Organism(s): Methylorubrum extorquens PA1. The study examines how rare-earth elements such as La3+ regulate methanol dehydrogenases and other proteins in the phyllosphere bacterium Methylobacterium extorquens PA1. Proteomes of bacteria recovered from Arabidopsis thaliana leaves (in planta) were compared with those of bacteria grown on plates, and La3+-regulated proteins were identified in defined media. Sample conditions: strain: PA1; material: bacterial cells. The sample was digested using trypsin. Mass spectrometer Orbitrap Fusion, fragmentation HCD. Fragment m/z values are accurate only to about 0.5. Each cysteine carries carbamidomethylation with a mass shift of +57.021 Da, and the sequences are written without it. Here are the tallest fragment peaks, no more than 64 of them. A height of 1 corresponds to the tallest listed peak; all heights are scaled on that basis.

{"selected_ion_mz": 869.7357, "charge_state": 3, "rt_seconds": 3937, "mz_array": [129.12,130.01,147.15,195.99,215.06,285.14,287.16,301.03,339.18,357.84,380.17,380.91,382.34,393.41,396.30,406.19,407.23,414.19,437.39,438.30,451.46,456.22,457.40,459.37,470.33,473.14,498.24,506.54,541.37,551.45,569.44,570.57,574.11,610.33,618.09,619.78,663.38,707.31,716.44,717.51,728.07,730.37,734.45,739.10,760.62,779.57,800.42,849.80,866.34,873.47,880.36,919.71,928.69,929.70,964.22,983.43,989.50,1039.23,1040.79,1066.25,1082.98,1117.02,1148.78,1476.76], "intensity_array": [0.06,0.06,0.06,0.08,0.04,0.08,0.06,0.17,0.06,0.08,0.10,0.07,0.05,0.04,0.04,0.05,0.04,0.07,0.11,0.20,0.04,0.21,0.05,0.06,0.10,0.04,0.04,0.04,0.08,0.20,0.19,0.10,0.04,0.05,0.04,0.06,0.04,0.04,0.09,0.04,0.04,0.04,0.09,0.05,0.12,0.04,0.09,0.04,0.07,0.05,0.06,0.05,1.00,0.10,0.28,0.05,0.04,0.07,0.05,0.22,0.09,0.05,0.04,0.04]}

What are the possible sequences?
GSCATGFAPPNAPCACDIPGFGVKR (prob. 0.99)

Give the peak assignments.
y2-H2O+ (285.14) | b3-H2O+ (287.16) | y7++ (380.91) | y8++ (437.39) | y4+ (459.37) | y11++ (610.33) | y6+ (663.38) | b8-H2O+ (734.45) | y7+ (760.62) | y8+ (873.47) | y17++ (928.69) | y18++ or b19-H2O++ (964.22) | y20++ (1066.25) | y10+ (1148.78) | y13+ (1476.76)

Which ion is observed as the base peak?
At m/z 928.69 the ion is y17++, which denotes the last 17 residues (PPNAPCACDIPGFGVKR), charge 2+.

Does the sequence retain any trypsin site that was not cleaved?
missed=1; after K24.

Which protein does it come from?
Uncharacterized protein (KEC54_11405, A0AAX3WN23), residues 97 to 121; the same sequence is also encoded elsewhere (other genes: 1).

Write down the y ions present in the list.
y4, y6, y7, y8, y10, y11, y13, y17 and y20.